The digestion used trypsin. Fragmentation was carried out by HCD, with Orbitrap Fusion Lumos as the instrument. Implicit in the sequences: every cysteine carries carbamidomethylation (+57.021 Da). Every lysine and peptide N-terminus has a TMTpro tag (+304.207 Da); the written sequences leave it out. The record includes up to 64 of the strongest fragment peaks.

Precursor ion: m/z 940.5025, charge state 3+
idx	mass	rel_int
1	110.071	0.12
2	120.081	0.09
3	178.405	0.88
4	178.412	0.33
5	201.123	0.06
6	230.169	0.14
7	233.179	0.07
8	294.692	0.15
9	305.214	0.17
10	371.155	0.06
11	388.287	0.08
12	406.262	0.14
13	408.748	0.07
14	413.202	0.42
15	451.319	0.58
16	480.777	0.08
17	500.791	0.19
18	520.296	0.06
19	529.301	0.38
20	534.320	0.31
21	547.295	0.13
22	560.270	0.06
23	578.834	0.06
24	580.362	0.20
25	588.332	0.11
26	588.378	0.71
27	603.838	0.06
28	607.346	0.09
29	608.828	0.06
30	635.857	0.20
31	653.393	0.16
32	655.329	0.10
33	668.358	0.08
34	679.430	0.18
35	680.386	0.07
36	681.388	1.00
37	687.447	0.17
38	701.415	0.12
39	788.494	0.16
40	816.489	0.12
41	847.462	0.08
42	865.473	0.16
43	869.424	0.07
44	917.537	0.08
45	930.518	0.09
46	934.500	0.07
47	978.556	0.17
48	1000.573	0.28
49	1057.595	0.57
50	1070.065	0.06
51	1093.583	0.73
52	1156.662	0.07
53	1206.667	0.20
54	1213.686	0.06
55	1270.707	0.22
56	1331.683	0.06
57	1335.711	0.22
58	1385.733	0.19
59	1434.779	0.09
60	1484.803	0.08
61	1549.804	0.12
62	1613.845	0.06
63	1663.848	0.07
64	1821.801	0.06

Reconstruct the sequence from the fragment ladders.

A precursor at m/z 940.5025 with charge 3+ means a neutral mass of 2818.486 Da.

Reading from the C-terminal end, the y series starts at water plus a proton (19.018):
y1 451.319: +432.301 = K(+304.21)
y2 588.378: +137.059 = H
y3 687.447: +99.069 = V
y4 788.494: +101.047 = T
y6 1000.573: +212.079 = a gap that could be D + P
y7 1057.595: +57.022 = G
y8 1156.662: +99.067 = V
y9 1213.686: +57.024 = G
y10 1270.707: +57.021 = G
y11 1385.733: +115.026 = D
y12 1484.803: +99.070 = V
y13 1613.845: +129.042 = E
Last y ion to MH+: 1205.65 = a stretch of undetermined residues

b series, N-terminal end first, starting from the mass of a proton (1.007):
b1 406.262: +405.255 = T with the terminal +304.21
b2 534.320: +128.058 = Q
b3 681.388: +147.068 = F
b5 865.473: +184.085 = a gap that could be P + S
b6 978.556: +113.083 = L/I
b7 1093.583: +115.027 = D
b8 1206.667: +113.084 = L/I
b9 1335.711: +129.044 = E
b10 1434.779: +99.068 = V
b11 1549.804: +115.025 = D
b? 1663.848: +114.044 = maybe N, or G + G

Putting the steps together: TQF{184.085}LDLEVDGGVG{212.079}TVHK. This is not a full sequence. Leu and Ile weigh the same, so both are written L.

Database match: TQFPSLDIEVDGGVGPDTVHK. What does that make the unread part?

PS accounts for the 184.085 gap (calc. 184.085).
PD accounts for the 212.079 gap (calc. 212.080).
Peptide mass: 2818.500 Da (calculated).

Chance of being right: 0.90
Peak labels: [(451.319, "y1+"), (588.378, "y2+"), (294.692, "y2++"), (687.447, "y3+"), (788.494, "y4+"), (1000.573, "y6+"), (500.791, "y6++"), (1057.595, "y7+"), (529.301, "y7++"), (1156.662, "y8+"), (578.834, "y8++"), (1213.686, "y9+"), (607.346, "y9++"), (1270.707, "y10+"), (635.857, "y10++"), (1385.733, "y11+"), (1484.803, "y12+"), (1613.845, "y13+"), (1070.065, "y18++"), (406.262, "b1+"), (534.320, "b2+"), (681.388, "b3+"), (865.473, "b5+"), (978.556, "b6+"), (1093.583, "b7+"), (1206.667, "b8+"), (1335.711, "b9+"), (1434.779, "b10+"), (1549.804, "b11+"), (1663.848, "b13+"), (520.296, "y7-H2O++"), (847.462, "b5-H2O+"), (653.393, "a3+"), (934.500, "p-H2O+++"), (201.123, "internal SL"), (371.155, "internal GPDT"), (413.202, "internal PSLD"), (655.329, "internal PSLDIE"), (110.071, "imm. H"), (120.081, "imm. F"), (305.214, "intact tag")]